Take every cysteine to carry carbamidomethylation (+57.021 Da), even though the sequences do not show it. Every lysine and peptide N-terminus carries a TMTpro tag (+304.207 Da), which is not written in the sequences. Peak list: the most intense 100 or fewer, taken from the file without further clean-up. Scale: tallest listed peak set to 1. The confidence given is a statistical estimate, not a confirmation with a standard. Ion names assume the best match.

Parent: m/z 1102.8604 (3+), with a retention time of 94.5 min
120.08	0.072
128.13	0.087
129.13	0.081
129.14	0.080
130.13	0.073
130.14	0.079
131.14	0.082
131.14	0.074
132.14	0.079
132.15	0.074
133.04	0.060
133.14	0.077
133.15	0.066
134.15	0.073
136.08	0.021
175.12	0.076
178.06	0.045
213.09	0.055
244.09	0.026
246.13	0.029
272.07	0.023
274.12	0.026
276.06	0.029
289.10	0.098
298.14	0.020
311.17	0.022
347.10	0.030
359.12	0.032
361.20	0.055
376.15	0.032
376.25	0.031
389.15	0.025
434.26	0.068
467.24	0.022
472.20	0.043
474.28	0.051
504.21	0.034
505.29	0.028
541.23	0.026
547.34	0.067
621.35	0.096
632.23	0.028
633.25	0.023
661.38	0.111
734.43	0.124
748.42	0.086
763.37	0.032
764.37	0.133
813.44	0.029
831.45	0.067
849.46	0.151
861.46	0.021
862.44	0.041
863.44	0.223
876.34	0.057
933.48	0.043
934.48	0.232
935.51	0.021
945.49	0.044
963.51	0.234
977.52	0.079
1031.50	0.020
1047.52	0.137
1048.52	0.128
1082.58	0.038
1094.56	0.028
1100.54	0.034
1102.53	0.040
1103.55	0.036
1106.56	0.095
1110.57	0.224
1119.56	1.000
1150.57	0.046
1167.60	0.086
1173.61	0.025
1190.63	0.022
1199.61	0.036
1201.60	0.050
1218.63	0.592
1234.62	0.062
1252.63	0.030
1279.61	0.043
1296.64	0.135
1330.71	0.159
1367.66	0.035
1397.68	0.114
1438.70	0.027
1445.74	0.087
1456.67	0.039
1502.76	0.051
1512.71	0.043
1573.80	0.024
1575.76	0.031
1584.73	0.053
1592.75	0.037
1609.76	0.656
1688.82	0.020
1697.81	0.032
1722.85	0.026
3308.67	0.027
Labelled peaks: 120.08: Imm-F; 128.13: reporter; 129.13: reporter; 129.14: reporter; 130.13: reporter; 130.14: reporter; 131.14: reporter; 131.14: reporter; 132.14: reporter; 132.15: reporter; 133.04: Imm-C(cam); 133.14: reporter; 133.15: reporter; 134.15: reporter; 136.08: Imm-Y; 175.12: y1; 213.09: internal PD; 244.09: internal QD; 289.10: internal CQ; 347.10: internal GEC; 361.20: y2; 376.15: internal PDY; 434.26: b1; 474.28: y3; 504.21: internal PDYQ; 547.34: b2; 621.35: y4; 633.25: internal PDYQE; 661.38: b3; 734.43: y5; 748.42: b4; 831.45: b5-H2O; 849.46: b5; 935.51: a6; 945.49: b6-H2O; 963.51: b6; 977.52: y7; 1082.58: a7; 1106.56: y8; 1110.57: b7; 1150.57: b8-NH3; 1167.60: b8; 1234.62: y9; 1279.61: b9-NH3; 1296.64: b9; 1397.68: y10; 1456.67: b10; 1512.71: y11; 1584.73: b11; 1592.75: y12-NH3; 1609.76: y12; 1697.81: b12; 1722.85: y13
Plausible peptides:
* EINSTNFGECQIPDYQEQDIFLWR, probability 99%
Molecular formula: C141[13C]7H217N35[15N]2O47S; Share of listed intensity explained: 53%; Bond coverage: 22 of 23; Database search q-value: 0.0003; From protein: Membrane-associated guanylate kinase, WW and PDZ domain-containing protein 1 (Magi1, Q4L1J4); Measured neutral mass: 3305.559 Da; Residues the ladder does not order: Q18-D19

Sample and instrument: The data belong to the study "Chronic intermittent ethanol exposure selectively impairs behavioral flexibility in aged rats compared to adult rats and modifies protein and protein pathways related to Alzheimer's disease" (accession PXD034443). The sample was prepared from Rattus norvegicus. Conditions of this sample: material: hippocampus; time: aged (70 weeks old at start); tmt mix: ethanol gavage and water gavage rats; fraction: 18. Proteins were subjected to digestion with trypsin. The instrument was Q Exactive HF.